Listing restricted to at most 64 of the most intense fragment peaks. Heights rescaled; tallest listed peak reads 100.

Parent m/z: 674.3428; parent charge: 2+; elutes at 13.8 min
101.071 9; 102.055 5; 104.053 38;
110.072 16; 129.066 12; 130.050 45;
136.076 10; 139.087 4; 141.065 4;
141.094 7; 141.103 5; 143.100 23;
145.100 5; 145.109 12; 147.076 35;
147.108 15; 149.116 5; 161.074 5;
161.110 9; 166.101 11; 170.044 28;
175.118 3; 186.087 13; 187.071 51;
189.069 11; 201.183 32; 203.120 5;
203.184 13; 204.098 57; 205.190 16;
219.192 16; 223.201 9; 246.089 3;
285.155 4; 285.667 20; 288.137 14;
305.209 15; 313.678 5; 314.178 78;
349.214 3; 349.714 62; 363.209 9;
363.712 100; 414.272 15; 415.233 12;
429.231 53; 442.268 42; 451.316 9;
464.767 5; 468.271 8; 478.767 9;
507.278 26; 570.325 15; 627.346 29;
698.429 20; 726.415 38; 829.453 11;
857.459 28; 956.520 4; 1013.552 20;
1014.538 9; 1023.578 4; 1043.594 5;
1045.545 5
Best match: [iTRAQ8plex]-HQGVMVGMGQ, 99%
PTMs: an iTRAQ 8-plex tag on the N-terminus
Matched intensity: 50%
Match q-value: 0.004
Protein match: Actin, cytoplasmic 1 (actb, P83751)
Position in protein: 40-49
Order taken from the database: none
Fragment assignments:
101.071 9 imm Q; 102.055 5 ?; 104.053 38 imm M;
110.072 16 imm H; 129.066 12 y1-H2O; 130.050 45 y1-NH3;
136.076 10 ?; 139.087 4 ?; 141.065 4 ?;
141.094 7 ?; 141.103 5 ?; 143.100 23 ?;
145.100 5 ?; 145.109 12 ?; 147.076 35 y1;
147.108 15 ?; 149.116 5 ?; 161.074 5 int(GM-CO);
161.110 9 ?; 166.101 11 ?; 170.044 28 ?;
175.118 3 ?; 186.087 13 y2-H2O; 187.071 51 y2-NH3;
189.069 11 int(GM); 201.183 32 ?; 203.120 5 ?;
203.184 13 ?; 204.098 57 y2; 205.190 16 ?;
219.192 16 ?; 223.201 9 ?; 246.089 3 int(GMG);
285.155 4 int(QGV); 285.667 20 ?; 288.137 14 int(GVM);
305.209 15 intact tag; 313.678 5 ?; 314.178 78 ?;
349.214 3 ?; 349.714 62 ?; 363.209 9 ?;
363.712 100 ?; 414.272 15 a1; 415.233 12 ?;
429.231 53 b5++; 442.268 42 b1; 451.316 9 ?;
464.767 5 ?; 468.271 8 ?; 478.767 9 b6++;
507.278 26 b7++; 570.325 15 b2; 627.346 29 b3;
698.429 20 ?; 726.415 38 b4; 829.453 11 ?;
857.459 28 b5; 956.520 4 b6; 1013.552 20 b7;
1014.538 9 ?; 1023.578 4 ?; 1043.594 5 ?;
1045.545 5 ?

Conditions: Organism: Ctenopharyngodon idella. Proteins were digested with trypsin. Which instrument? Q Exactive.